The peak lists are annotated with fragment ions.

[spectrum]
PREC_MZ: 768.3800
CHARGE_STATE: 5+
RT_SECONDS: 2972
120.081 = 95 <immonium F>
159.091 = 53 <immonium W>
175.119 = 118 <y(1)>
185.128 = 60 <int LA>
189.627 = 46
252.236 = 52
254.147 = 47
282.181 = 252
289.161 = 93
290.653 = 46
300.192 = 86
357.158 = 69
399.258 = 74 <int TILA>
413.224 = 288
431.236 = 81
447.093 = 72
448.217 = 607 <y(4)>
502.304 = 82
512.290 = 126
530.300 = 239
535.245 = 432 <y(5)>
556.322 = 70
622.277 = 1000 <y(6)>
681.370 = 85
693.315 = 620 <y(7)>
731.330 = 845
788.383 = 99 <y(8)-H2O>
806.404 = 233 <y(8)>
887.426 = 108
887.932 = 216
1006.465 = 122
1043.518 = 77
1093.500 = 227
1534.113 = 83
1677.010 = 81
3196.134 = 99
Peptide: LKLHSFESHKDEIFQVQWSPHN[+0.9840]ETILASSGTDR
Chance of being right: 30%
Not ruled out: LKLHSFESHKDEIFQ[+0.9840]VQWSPHNETILASSGTDR (confidence 15%); LKLHSFESHKDEIFQVQ[+0.9840]WSPHNETILASSGTDR (confidence 15%); anything else (confidence 40%)
Localization is not certain.
Measured neutral mass: 3836.864 Da

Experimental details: The sample derives from Homo sapiens. The protein sample was treated with trypsin for digestion. The fragments were produced by HCD.